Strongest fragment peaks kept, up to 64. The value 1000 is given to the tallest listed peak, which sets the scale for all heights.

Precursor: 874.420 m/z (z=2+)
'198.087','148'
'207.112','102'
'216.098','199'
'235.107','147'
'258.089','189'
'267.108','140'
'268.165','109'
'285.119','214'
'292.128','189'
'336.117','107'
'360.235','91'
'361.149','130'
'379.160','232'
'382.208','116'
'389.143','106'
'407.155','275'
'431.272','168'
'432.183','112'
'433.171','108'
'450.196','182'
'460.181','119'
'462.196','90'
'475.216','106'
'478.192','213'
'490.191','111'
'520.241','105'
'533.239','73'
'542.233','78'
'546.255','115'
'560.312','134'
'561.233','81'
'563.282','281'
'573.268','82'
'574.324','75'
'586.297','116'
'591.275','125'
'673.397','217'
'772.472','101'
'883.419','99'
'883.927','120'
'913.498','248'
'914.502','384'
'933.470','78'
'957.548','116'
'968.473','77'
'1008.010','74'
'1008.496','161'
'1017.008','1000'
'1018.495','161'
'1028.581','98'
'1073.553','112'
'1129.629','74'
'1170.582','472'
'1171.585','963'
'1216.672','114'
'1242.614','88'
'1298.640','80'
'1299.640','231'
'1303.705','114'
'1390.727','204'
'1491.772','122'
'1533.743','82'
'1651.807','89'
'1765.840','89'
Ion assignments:
y5	574.324
y8	913.498
y10	1170.582
y12	1298.640
b2	216.098
b4	450.196
b2-H2O	198.087
b3-H2O	285.119
b4-H2O	432.183
Peptide matches:
1. [+57.0215]-GTSFGAPC[+57.0215]PLENELAK [long shot, 25%]
Measured neutral mass: 1746.825 Da

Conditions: Sample species: Phaeodactylum tricornutum. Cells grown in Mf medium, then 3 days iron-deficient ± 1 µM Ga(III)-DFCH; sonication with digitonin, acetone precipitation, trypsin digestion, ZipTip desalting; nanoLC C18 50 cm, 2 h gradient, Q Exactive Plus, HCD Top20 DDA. Experimental condition: material: cells. The peptides result from digestion with trypsin. Which instrument? Q Exactive Plus.